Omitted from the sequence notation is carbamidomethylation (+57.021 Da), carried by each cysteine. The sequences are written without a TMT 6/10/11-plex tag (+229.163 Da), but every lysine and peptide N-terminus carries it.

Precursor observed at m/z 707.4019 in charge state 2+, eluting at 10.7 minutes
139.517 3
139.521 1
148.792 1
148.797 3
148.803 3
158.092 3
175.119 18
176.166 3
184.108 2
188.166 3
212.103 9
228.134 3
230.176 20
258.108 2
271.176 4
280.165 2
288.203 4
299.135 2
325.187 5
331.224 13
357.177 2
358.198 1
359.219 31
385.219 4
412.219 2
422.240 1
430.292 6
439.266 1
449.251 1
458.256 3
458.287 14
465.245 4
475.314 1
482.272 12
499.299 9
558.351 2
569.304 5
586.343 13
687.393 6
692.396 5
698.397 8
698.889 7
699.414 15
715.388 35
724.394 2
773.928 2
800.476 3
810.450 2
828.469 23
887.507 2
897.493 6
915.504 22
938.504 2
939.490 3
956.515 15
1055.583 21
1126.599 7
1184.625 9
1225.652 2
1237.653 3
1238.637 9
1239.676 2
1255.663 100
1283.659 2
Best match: EVQEISPNLR
Chance of being right: 0.99
PTMs: only the fixed ones | Elemental formula: C58[13C]4H105N16[15N]O20 | Theoretical neutral mass: 1412.7826 Da | Intensity explained: 65% | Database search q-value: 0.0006 | From protein: UPF0325 protein YaeH (yaeH, P62769) | Position in protein: 68-77 | Taxon: Escherichia coli
Assignments:
158.092  y1-NH3
175.119  y1
184.108  int(PN-CO)
212.103  int(PN)
228.134  int(VQ)
258.108  int(QE)
271.176  y2-NH3
288.203  y2
299.135  int(SPN)
325.187  int(PNL)
331.224  a1
357.177  int(VQE)
359.219  b1
385.219  y3-NH3
412.219  int(ISPN)
430.292  a2
458.287  b2
482.272  y4-NH3
499.299  y4
558.351  a3
569.304  b3-NH3
586.343  b3
687.393  a4
698.397  precursor-H2O++
698.889  precursor-NH3++
699.414  y6
715.388  b4
800.476  a5
810.450  b5-H2O
828.469  b5
887.507  a6
897.493  b6-H2O
915.504  b6
938.504  y8-H2O
939.490  y8-NH3
956.515  y8
1055.583  y9
1126.599  b8
1239.676  b9

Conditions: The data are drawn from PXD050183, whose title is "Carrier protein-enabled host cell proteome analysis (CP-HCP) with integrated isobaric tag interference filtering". Sample: Escherichia coli. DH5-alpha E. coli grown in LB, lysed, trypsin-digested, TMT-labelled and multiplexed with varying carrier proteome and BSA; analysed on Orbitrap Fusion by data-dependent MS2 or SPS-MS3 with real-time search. Experimental condition: strain: DH5-alpha; material: cell lysate digest; medium: LB broth. The sample was digested using trypsin. The spectra come from Orbitrap Fusion, and fragmentation was by HCD.